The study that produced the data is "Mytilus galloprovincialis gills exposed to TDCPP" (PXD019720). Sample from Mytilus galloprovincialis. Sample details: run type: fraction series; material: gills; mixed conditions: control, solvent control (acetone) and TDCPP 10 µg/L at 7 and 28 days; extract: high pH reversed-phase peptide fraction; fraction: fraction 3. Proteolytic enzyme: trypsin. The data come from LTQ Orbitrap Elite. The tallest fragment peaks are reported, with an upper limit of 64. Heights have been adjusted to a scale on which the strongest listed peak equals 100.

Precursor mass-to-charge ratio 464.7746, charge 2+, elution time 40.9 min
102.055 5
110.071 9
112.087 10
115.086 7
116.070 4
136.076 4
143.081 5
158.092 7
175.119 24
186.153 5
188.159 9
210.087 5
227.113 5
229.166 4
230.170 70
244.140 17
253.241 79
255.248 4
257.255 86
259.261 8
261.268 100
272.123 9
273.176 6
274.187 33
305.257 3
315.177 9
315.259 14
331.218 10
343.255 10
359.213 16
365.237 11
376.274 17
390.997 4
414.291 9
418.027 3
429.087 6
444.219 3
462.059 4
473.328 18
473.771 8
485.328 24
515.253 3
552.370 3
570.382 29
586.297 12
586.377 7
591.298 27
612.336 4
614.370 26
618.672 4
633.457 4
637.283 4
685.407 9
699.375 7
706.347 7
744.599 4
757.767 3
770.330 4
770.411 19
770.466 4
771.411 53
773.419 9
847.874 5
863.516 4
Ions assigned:
* 175.12 = y1
* 244.14 = y2
* 315.18 = y3
* 444.22 = y4
* 515.25 = y5
* 586.30 = y6
* 343.26 = b1
* 414.29 = b2
* 485.33 = b3
* 614.37 = b4
* 685.41 = b5
* 158.09 = y1-NH3
* 227.11 = y2-NH3
* 315.26 = a1
* 586.38 = a4
* 102.06 = imm(E)
* 112.09 = imm(R-NH3)
* 230.17 = intact tag
Peptide matches:
#1 (+229.16)-IAAEAS(-18.01)R (confidence 0.90)
Modifications: a TMT 6/10/11-plex tag on the N-terminus and dehydration on S6 | Monoisotopic mass: 927.5341 Da | Residues the ladder does not order: none